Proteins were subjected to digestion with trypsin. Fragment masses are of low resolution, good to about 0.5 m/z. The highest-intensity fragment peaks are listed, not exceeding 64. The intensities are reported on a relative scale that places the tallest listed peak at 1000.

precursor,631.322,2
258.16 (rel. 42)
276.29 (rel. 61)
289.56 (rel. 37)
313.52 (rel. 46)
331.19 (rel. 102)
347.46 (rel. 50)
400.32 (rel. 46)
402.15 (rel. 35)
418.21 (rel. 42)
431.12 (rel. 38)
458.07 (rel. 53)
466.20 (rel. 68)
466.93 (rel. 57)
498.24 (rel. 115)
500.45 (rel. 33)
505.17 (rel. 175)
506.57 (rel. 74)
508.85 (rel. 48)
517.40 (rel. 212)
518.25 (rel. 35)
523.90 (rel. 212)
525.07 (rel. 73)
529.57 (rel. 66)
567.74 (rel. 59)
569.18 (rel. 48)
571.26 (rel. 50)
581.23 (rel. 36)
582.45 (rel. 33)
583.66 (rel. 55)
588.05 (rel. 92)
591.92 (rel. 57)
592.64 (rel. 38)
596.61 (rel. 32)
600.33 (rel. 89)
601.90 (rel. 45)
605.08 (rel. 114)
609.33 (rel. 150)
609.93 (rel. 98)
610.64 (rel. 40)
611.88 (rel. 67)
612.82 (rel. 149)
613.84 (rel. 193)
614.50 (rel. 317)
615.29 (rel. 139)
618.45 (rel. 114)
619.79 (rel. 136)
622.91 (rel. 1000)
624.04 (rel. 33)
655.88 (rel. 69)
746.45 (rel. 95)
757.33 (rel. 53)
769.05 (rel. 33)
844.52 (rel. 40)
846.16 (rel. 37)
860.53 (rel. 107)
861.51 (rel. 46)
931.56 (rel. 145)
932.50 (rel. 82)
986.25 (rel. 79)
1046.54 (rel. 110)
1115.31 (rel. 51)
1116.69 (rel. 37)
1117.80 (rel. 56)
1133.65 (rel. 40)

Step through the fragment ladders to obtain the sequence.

Since the precursor at m/z 631.322 has charge 2+, its neutral mass is 1260.629 Da.

y series, C-terminal end first, starting from the mass of water plus a proton (19.018):
y2 276.29: +257.27 = a gap consistent with A + W, or E + K/Q, or R + T
y4 418.21: +141.92 = possibly A + A
y5 505.17: +86.96 = S
y6 618.45: +113.28 = L/I
y7 746.45: +128.00 = K/Q
y8 860.53: +114.08 = N
y9 931.56: +71.03 = A
y10 1046.54: +114.98 = D
What is left from the last y ion to MH+: 215.10 = a gap consistent with K/Q + S, or N + T

b ladder (N-terminus first), start = proton (1.007):
b ion 331.19: +330.18 = a stretch of undetermined residues
b ion 402.15: +70.96 = A
b ion 757.33: +355.18 = a stretch of undetermined residues
b ion 844.52: +87.19 = S

The steps fix [215.10 Da]DAN(K/Q)LS[141.92 Da][257.27 Da], where a mass stands for residues that they leave open. Leu and Ile weigh the same, so both are written L.

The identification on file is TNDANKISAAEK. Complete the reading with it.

215.10 = TN (calculated 215.091)
141.92 = AA (calculated 142.074)
257.27 = EK (calculated 257.138)
Total: 1260.631 Da calculated, 1260.629 Da from the precursor.

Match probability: 99%
Interpreted peaks: y2-H2O = 258.16, y2 = 276.29, b3 = 331.19, y4-H2O = 400.32, b4 = 402.15, y4 = 418.21, b5-H2O = 498.24, y5 = 505.17, y10++ = 523.90, y6-H2O = 600.33, y6 = 618.45, y7 = 746.45, b7 = 757.33, b8 = 844.52, y8 = 860.53, y8 iso1 = 861.51, y9 = 931.56, y9 iso1 = 932.50, y10 = 1046.54